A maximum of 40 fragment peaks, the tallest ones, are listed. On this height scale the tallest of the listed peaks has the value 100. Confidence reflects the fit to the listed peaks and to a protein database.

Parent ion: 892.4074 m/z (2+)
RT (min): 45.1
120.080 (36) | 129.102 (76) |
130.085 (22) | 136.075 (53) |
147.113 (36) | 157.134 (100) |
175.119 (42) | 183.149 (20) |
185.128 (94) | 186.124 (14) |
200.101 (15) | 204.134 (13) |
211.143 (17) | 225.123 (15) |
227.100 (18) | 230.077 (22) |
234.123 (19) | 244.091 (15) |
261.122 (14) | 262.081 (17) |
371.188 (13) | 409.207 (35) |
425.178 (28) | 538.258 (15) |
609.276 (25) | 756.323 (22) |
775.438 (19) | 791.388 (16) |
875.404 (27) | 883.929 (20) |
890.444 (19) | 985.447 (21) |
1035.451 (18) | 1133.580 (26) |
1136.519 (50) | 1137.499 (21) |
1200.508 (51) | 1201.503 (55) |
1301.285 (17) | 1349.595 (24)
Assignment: ALADGGVTDEVM[Oxidation]AEFDK (confident, 99%)
Monoisotopic mass: 1782.7982 Da
Precursor mass error: +1.1 ppm
Bonds covered: 6 of 16
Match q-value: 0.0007
Precursor neutral mass: 1782.800 Da
Order not shown by the fragments: A1-L2, A3-D4, G5-V7, T8-V11, M12-E14, F15-D16
Labelled peaks: 120.080: imm(F); 129.102: y(1)-H2O; 130.085: y(1)-NH3; 147.113: y(1); 157.134: a(2); 185.128: b(2); 230.077: internal DGG; 244.091: internal ADG; 371.188: b(4); 409.207: y(3); 756.323: y(6); 791.388: y(7)-CH4SO; 1200.508: y(10); 1201.503: y(10) isotope

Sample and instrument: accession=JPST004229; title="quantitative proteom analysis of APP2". This sample is of Arabidopsis thaliana origin. Digestion was done with trypsin. Precursors were fragmented using HCD; instrument: Orbitrap Exploris 480.